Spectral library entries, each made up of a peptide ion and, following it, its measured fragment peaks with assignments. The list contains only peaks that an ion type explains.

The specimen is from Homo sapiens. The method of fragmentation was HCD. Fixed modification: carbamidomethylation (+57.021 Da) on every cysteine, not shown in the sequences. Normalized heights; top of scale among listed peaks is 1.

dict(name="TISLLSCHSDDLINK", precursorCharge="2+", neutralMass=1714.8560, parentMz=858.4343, MZ=np.array([110.071, 129.102, 130.086, 147.113, 187.144, 201.123, 215.139, 244.129, 261.156, 284.160, 302.171, 397.244, 751.365, 804.408, 941.472, 1188.523, 1229.542, 1301.601]), I=np.array([0.306, 0.793, 0.218, 0.455, 1.000, 0.327, 0.452, 0.210, 0.770, 0.417, 0.429, 0.373, 0.170, 0.179, 0.171, 0.412, 0.252, 0.173]), ion=["imm(H)", "y1-18", "y1-17", "y1", "a2", "internal IS", "b2", "y2-17", "y2", "b3-18", "b3", "b4-18", "y13^2+", "y7", "y8", "y10", "b11", "y11"])
Conf.: high

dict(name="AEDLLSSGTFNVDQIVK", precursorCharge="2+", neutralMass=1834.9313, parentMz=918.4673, MZ=np.array([129.102, 147.113, 173.092, 199.180, 201.087, 201.123, 227.176, 229.118, 245.076, 246.181, 316.113, 342.203, 401.203, 429.196, 487.323, 514.287, 542.282, 602.349, 815.467, 962.536, 1063.582, 1120.600, 1207.630, 1276.652, 1294.661, 1407.741]), I=np.array([0.283, 0.137, 0.089, 0.118, 0.244, 0.189, 0.096, 0.149, 0.140, 0.108, 1.000, 0.130, 0.300, 0.332, 0.139, 0.115, 0.085, 0.182, 0.146, 0.164, 0.121, 0.317, 0.393, 0.141, 0.853, 0.242]), ion=["y1-18", "y1", "a2", "internal LL-28", "b2", "internal LS", "internal LL", "internal DL", "internal ED", "y2", "b3", "internal DLL", "a4", "b4", "y4", "a5", "b5", "y5", "y7", "y8", "y9", "y10", "y11", "y12-18", "y12", "y13"])
Conf.: fairly high